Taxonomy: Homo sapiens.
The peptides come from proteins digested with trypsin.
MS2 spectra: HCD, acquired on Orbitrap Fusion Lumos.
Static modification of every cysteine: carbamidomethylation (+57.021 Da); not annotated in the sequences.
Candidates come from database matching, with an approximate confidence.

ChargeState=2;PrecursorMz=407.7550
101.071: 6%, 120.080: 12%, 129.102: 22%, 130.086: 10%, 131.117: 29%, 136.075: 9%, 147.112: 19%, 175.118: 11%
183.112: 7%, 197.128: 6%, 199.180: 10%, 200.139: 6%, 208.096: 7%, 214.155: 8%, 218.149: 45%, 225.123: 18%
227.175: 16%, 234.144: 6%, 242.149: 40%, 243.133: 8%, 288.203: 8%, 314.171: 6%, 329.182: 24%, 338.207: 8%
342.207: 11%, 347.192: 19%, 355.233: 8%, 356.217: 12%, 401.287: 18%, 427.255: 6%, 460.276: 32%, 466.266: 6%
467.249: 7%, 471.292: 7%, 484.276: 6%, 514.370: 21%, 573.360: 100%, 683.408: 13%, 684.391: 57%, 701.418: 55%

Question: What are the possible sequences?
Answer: IQLLEAK, 0.99

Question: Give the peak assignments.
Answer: 101.07 imm(Q); 129.10 y1-H2O; 130.09 y1-NH3; 147.11 y1; 199.18 internal-LL-CO; 200.14 y2-H2O; 214.16 a2; 218.15 y2; 225.12 b2-NH3; 227.18 internal-LL; 242.15 b2; 243.13 internal-LE; 314.17 internal-LEA; 329.18 y3-H2O; 338.21 b3-NH3; 342.21 y6-H2O++; 347.19 y3; 355.23 b3; 356.22 internal-LLE; 427.26 internal-LLEA; 460.28 y4; 484.28 internal-QLLE; 573.36 y5; 683.41 y6-H2O; 684.39 y6-NH3; 701.42 y6

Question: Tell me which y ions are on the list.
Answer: y1, y2, y3, y4, y5 and y6.